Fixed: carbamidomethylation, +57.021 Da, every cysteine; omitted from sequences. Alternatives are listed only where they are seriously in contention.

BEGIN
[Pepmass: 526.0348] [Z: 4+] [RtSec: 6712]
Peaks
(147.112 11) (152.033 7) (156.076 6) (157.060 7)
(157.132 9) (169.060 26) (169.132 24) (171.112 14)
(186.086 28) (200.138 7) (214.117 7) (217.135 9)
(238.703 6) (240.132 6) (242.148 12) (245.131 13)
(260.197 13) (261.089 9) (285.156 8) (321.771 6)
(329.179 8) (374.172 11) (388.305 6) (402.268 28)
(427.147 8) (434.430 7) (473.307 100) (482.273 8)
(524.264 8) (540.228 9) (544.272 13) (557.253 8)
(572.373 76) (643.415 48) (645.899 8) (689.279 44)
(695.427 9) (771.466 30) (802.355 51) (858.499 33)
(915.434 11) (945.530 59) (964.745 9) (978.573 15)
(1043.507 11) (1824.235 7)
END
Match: LMEEEGILAGISSGAAVAAALK (prob. 99%)
Chemical formula: C91H157N23O31S
Theoretical neutral mass: 2100.1137 Da
Precursor mass error: -1.7 ppm
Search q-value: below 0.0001
Protein match: Cysteine synthase A (cysK, P0ABK6)
Protein's organism: Escherichia coli
Observed mass: 2100.110 Da
Residues whose order the peaks leave open: L1-M2, E4-G6, A9-G10, G14-A15
Labelled peaks:
mz,ion
147.112,y1
171.112,internal GI
214.117,internal AAA
217.135,a2
242.148,internal LAG
245.131,b2
260.197,y2
261.089,internal ME
329.179,internal AGIS
374.172,b3
402.268,y4
473.307,y5
572.373,y6
643.415,y7
689.279,b6
771.466,y9
802.355,b7
858.499,y10
915.434,b8
945.530,y11
1043.507,b10

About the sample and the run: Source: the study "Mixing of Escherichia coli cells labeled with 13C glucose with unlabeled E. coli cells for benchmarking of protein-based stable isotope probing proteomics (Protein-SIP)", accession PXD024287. The sample originates from Escherichia coli. Enzymatic digestion was performed using trypsin. Tandem mass spectra were obtained on Q Exactive Plus by means of HCD fragmentation.